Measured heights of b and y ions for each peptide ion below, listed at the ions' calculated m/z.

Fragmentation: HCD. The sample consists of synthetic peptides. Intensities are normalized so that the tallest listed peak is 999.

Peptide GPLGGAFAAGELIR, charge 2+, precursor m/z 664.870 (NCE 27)
- 155.081 : 723 = b2+
- 175.119 : 98 = y1+
- 268.166 : 281 = b3+
- 288.203 : 47 = y2+
- 325.187 : 209 = b4+
- 382.208 : 114 = b5+
- 401.287 : 77 = y3+
- 438.751 : 8 = y8++
- 453.246 : 318 = b6+
- 530.330 : 33 = y4+
- 531.291 : 6 = y11++
- 587.351 : 318 = y5+
- 587.833 : 28 = y12++
- 600.314 : 170 = b7+
- 636.359 : 206 = y13++
- 658.388 : 468 = y6+
- 671.351 : 122 = b8+
- 729.425 : 609 = y7+
- 742.388 : 82 = b9+
- 799.410 : 9 = b10+
- 876.494 : 756 = y8+
- 928.452 : 15 = b11+
- 947.531 : 251 = y9+
- 1004.552 : 412 = y10+
- 1041.536 : 16 = b12+
- 1061.574 : 999 = y11+
- 1154.620 : 16 = b13+
- 1174.658 : 247 = y12+

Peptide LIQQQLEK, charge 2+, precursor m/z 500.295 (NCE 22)
- 147.113 : 100 = y1+
- 227.175 : 620 = b2+
- 259.153 : 2 = y4++
- 276.155 : 89 = y2+
- 323.182 : 1 = y5++
- 355.234 : 127 = b3+
- 387.211 : 493 = y6++
- 389.239 : 58 = y3+
- 443.753 : 179 = y7++
- 483.293 : 28 = b4+
- 517.298 : 66 = y4+
- 611.351 : 27 = b5+
- 645.357 : 208 = y5+
- 724.435 : 29 = b6+
- 773.415 : 999 = y6+
- 853.478 : 37 = b7+
- 886.499 : 70 = y7+

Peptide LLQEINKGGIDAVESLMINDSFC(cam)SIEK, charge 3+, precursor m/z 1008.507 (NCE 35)
- 147.113 : 823 = y1+
- 227.175 : 999 = b2+
- 276.155 : 517 = y2+
- 355.234 : 658 = b3+
- 476.271 : 670 = y4+
- 477.274 : 363 = b9++
- 484.277 : 791 = b4+
- 591.330 : 809 = b11++
- 597.361 : 336 = b5+
- 626.848 : 580 = b12++
- 636.302 : 915 = y5+
- 783.371 : 695 = y6+
- 870.403 : 795 = y7+
- 985.430 : 539 = y8+
- 1077.559 : 333 = b20++
- 1099.472 : 880 = y9+
- 1181.652 : 336 = b11+
- 1212.557 : 898 = y10+
- 1252.690 : 540 = b12+
- 1343.597 : 311 = y11+

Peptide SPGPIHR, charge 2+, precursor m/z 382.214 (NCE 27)
- 175.119 : 220 = y1+
- 185.092 : 195 = b2+
- 261.661 : 317 = y4++
- 290.172 : 388 = y5++
- 312.178 : 141 = y2+
- 338.698 : 999 = y6++
- 425.262 : 83 = y3+
- 522.315 : 377 = y4+
- 579.336 : 945 = y5+

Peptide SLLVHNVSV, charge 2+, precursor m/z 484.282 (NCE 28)
- 118.086 : 577 = y1+
- 201.123 : 944 = b2+
- 205.118 : 999 = y2+
- 314.207 : 179 = b3+
- 332.692 : 51 = b6++
- 382.227 : 63 = b7++
- 384.224 : 56 = y7++
- 413.276 : 34 = b4+
- 418.230 : 29 = y4+
- 425.743 : 69 = b8++
- 550.335 : 141 = b5+
- 555.289 : 357 = y5+
- 654.357 : 317 = y6+
- 664.378 : 555 = b6+
- 763.446 : 774 = b7+
- 767.441 : 927 = y7+
- 850.478 : 408 = b8+

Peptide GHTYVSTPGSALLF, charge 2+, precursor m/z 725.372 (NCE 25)
- 166.086 : 218 = y1+
- 195.088 : 77 = b2+
- 279.170 : 939 = y2+
- 296.135 : 71 = b3+
- 392.254 : 66 = y3+
- 450.714 : 40 = b9++
- 459.199 : 85 = b4+
- 463.292 : 21 = y4+
- 494.230 : 165 = b10++
- 529.749 : 832 = b11++
- 558.267 : 345 = b5+
- 586.291 : 995 = b12++
- 642.833 : 295 = b13++
- 645.299 : 105 = b6+
- 696.862 : 10 = y13++
- 704.398 : 433 = y7+
- 746.347 : 399 = b7+
- 805.445 : 40 = y8+
- 843.400 : 13 = b8+
- 892.477 : 19 = y9+
- 900.421 : 36 = b9+
- 987.453 : 83 = b10+
- 1058.490 : 747 = b11+
- 1171.574 : 999 = b12+
- 1284.658 : 77 = b13+

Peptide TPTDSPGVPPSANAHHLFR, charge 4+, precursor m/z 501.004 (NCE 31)
- 175.119 : 79 = y1+
- 199.108 : 33 = b2+
- 286.669 : 113 = y4++
- 322.187 : 58 = y2+
- 355.198 : 62 = y5++
- 383.869 : 159 = y10+++
- 390.717 : 9 = y6++
- 415.182 : 37 = b4+
- 416.220 : 859 = y11+++
- 435.271 : 121 = y3+
- 447.738 : 29 = y7++
- 449.242 : 9 = y12+++
- 483.257 : 80 = y8++
- 502.214 : 124 = b5+
- 526.773 : 222 = y9++
- 572.330 : 189 = y4+
- 575.299 : 999 = y10++
- 623.826 : 740 = y11++
- 656.289 : 362 = b7+
- 709.389 : 82 = y5+
- 755.357 : 150 = b8+
- 780.426 : 47 = y6+
- 894.469 : 49 = y7+
- 965.506 : 38 = y8+
- 1052.538 : 74 = y9+
- 1149.591 : 54 = y10+

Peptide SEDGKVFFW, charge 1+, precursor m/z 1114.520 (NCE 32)
- 217.082 : 157 = b2+
- 332.109 : 135 = b3+
- 352.166 : 87 = y2+
- 389.130 : 190 = b4+
- 517.225 : 390 = b5+
- 616.294 : 999 = b6+
- 763.362 : 490 = b7+
- 910.430 : 233 = b8+

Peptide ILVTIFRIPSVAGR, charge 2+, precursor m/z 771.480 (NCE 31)
- 175.119 : 759 = y1+
- 227.175 : 999 = b2+
- 303.178 : 102 = y3+
- 326.244 : 168 = b3+
- 427.292 : 273 = b4+
- 489.278 : 81 = y5+
- 540.376 : 106 = b5+
- 586.331 : 751 = y6+
- 658.396 : 121 = y12++
- 699.415 : 365 = y7+
- 843.545 : 236 = b7+
- 956.629 : 138 = b8+
- 1315.784 : 195 = y12+
- 1367.841 : 205 = b13+

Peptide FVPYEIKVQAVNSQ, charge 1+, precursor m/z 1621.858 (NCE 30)
- 636.303 : 401 = b5+
- 749.387 : 445 = b6+
- 873.479 : 392 = y8+
- 877.482 : 225 = b7+
- 976.550 : 999 = b8+
- 986.563 : 136 = y9+
- 1104.609 : 363 = b9+
- 1175.646 : 382 = b10+
- 1274.714 : 287 = b11+
- 1375.722 : 327 = y12+
- 1388.757 : 101 = b12+